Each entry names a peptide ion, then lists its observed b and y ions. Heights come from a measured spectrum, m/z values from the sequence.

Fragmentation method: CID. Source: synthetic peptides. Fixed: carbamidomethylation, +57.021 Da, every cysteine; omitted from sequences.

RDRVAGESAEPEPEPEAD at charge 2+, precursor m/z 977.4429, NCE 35
272.135 (0.8) = b2, 334.124 (0.1) = y3, 428.236 (1.1) = b3, 431.177 (22.9) = y4, 471.741 (1.6) = b9++,
527.305 (2.3) = b4, 536.263 (8.7) = b10++, 560.220 (0.2) = y5, 584.789 (2.1) = b11++, 598.342 (0.9) = b5,
649.310 (14.1) = b12++, 655.363 (4.1) = b6, 657.273 (27.6) = y6, 697.837 (3.1) = b13++, 762.358 (100.0) = b14++,
784.406 (7.5) = b7, 786.315 (1.3) = y7, 810.884 (1.8) = b15++, 871.438 (1.1) = b8, 875.406 (57.0) = b16++,
883.368 (34.0) = y8, 899.392 (1.5) = y17++, 910.924 (31.9) = b17++, 942.475 (9.9) = b9, 1012.411 (3.4) = y9,
1071.518 (33.0) = b10, 1083.448 (0.5) = y10, 1168.571 (2.1) = b11, 1170.480 (3.7) = y11, 1297.613 (25.1) = b12,
1299.522 (4.6) = y12, 1356.544 (0.9) = y13, 1394.666 (0.2) = b13, 1427.581 (0.3) = y14, 1523.708 (1.8) = b14,
1526.649 (0.4) = y15, 1682.750 (11.1) = y16, 1797.777 (0.5) = y17

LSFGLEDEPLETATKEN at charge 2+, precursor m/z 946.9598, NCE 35
348.192 (0.3) = b3, 390.198 (12.5) = y3, 405.213 (4.6) = b4, 453.232 (1.9) = y8++, 491.246 (18.2) = y4,
518.297 (8.1) = b5, 562.283 (23.6) = y5, 566.280 (1.1) = y10++, 647.340 (9.5) = b6, 663.331 (46.2) = y6,
688.315 (1.1) = y12++, 762.367 (19.4) = b7, 773.368 (10.6) = y14++, 792.373 (25.6) = y7, 816.412 (7.2) = b15++,
846.902 (37.2) = y15++, 880.933 (56.3) = b16++, 890.418 (6.9) = y16++, 891.409 (40.8) = b8, 905.457 (4.4) = y8,
988.462 (2.4) = b9, 1002.510 (100.0) = y9, 1101.546 (16.4) = b10, 1131.553 (33.6) = y10, 1230.589 (34.6) = b11,
1246.580 (43.1) = y11, 1331.637 (12.0) = b12, 1375.622 (38.1) = y12, 1402.674 (12.0) = b13, 1488.706 (6.1) = y13,
1503.721 (11.9) = b14, 1545.728 (10.6) = y14, 1631.816 (7.3) = b15, 1692.796 (0.8) = y15, 1760.859 (0.6) = b16,
1779.828 (0.1) = y16

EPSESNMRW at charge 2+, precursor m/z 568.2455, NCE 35
205.097 (40.8) = y1, 227.103 (1.0) = b2, 303.644 (0.5) = y4++, 314.135 (1.3) = b3, 347.160 (1.4) = y5++,
361.198 (71.2) = y2, 443.177 (2.5) = b4, 455.198 (37.4) = y7++, 466.201 (7.5) = b8++, 492.239 (38.1) = y3,
503.724 (6.8) = y8++, 530.209 (2.8) = b5, 606.282 (46.2) = y4, 644.252 (1.5) = b6, 693.314 (100.0) = y5,
775.293 (1.0) = b7, 822.356 (9.8) = y6, 909.388 (9.7) = y7, 931.394 (27.5) = b8, 1006.441 (0.3) = y8

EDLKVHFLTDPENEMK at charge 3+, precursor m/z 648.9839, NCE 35
204.102 (0.2) = y3++, 245.077 (2.1) = b2, 261.123 (2.3) = y4++, 278.153 (8.0) = y2, 293.166 (0.2) = b5++,
325.644 (0.2) = y5++, 358.161 (1.4) = b3, 407.196 (1.1) = y3, 431.684 (2.4) = y7++, 486.256 (0.9) = b4,
491.771 (5.0) = b8++, 521.239 (5.9) = y4, 538.750 (1.1) = y9++, 542.295 (6.3) = b9++, 585.324 (2.7) = b5,
599.809 (34.6) = b10++, 612.284 (3.7) = y10++, 650.281 (0.8) = y5, 680.814 (4.7) = y11++, 722.383 (10.1) = b6,
730.348 (8.1) = y12++, 747.334 (100.0) = y6, 769.878 (1.5) = b13++, 794.395 (12.3) = y13++, 834.399 (15.6) = b14++,
850.937 (8.8) = y14++, 862.361 (26.3) = y7, 869.452 (4.4) = b7, 899.919 (6.4) = b15++, 908.451 (2.8) = y15++,
963.409 (54.3) = y8, 982.536 (1.7) = b8, 1076.493 (12.2) = y9, 1083.583 (1.0) = b9, 1198.610 (3.0) = b10,
1223.561 (2.7) = y10, 1295.663 (0.1) = b11, 1360.620 (0.1) = y11, 1424.706 (0.2) = b12, 1459.689 (0.1) = y12